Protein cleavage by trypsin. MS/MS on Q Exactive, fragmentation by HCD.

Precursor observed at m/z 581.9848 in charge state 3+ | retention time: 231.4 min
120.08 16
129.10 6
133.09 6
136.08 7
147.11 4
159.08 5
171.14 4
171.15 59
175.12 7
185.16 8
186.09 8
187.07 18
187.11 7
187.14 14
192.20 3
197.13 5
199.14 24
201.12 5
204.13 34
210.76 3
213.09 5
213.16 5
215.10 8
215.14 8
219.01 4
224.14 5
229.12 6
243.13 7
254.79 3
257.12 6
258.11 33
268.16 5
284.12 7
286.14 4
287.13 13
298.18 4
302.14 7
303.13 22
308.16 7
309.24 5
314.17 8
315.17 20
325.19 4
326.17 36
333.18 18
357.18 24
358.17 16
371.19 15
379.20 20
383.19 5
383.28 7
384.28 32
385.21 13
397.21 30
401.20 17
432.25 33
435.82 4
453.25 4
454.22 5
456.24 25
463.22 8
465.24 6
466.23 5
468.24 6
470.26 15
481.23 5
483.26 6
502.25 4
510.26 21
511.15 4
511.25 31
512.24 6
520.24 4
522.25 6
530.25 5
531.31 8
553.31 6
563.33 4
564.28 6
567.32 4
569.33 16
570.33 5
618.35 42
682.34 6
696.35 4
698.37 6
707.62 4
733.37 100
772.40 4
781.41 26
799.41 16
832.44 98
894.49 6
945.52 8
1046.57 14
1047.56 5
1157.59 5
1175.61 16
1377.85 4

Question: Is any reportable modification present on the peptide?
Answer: No modification to report.

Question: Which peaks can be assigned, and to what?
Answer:
147.11 y1 +K
204.13 y2 +G
333.18 y3 +E
432.25 y4 +V
531.31 y5 +V
618.35 y6 +S
733.37 y7 +D
1175.61 y11
199.14 b2 +VV
314.17 b3 +D
385.21 b4 +A
456.24 b5 +A
569.33 b6 +I
129.10 y1-H2O
187.11 y2-NH3
315.17 y3-H2O
1157.59 y11-H2O
171.15 a2
258.11 internal DAA
284.12 internal DSV-H2O
286.14 internal VDA
302.14 internal DSV
357.18 internal VDAA
371.19 internal DAAI
401.20 internal AIDT
570.33 b6 13C

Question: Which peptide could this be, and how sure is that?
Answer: VVDAAIDTIIDSVVEGK
Confidence in the match: 99%

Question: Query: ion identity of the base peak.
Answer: That's y7 at m/z 733.37, in other words the last 7 residues (DSVVEGK), charge 1+.

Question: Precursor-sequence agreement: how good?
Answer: Calc. m/z 581.9840, error +1.4 ppm.

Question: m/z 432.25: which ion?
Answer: What appears at m/z 432.25 is y4, namely the last 4 residues (VEGK), charge 1+.